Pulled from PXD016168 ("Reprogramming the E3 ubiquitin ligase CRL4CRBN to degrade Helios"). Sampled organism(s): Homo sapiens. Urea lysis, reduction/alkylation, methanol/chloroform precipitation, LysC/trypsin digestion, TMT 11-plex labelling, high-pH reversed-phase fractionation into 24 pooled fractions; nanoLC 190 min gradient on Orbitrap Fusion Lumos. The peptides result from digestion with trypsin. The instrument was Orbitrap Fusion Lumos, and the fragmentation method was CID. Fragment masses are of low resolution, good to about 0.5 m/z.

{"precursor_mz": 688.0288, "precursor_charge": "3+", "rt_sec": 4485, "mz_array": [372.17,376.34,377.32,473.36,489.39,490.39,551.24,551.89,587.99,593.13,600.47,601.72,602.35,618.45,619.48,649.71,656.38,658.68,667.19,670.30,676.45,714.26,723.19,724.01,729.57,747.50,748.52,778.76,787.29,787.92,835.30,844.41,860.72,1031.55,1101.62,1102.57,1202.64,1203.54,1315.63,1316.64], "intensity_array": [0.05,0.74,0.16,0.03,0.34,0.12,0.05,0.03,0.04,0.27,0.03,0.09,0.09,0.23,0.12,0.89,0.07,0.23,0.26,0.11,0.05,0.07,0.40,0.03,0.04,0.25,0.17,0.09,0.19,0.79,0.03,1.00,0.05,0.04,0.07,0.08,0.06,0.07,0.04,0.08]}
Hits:
#1 [TMT6plex]-QQGQDDEATLEELK[TMT6plex] 0.90
Modifications: a TMT 6/10/11-plex tag on the N-terminus and a TMT 6/10/11-plex tag on K14; Elemental formula: C81[13C]8H146N20[15N]2O33; Error: +0.7 ppm; Matched intensity: 54%; Bonds covered: 6 of 13; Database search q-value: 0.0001; Organism: Homo sapiens; Precursor neutral mass: 2061.065 Da; Order taken from the database: Q1-A8
Explained peaks: y1 376.34; y2 489.39; y3 618.45; y4 747.50; y5 860.72; b8 1101.62; b8²⁺ 551.24; b9 1202.64; b9²⁺ 601.72; b10 1315.63; b10²⁺ 658.68; b11²⁺ 723.19; b12²⁺ 787.29; y3-H2O 600.47; y4-H2O 729.57; b10-H2O²⁺ 649.71; y1 isotope 377.32; y2 isotope 490.39; y3 isotope 619.48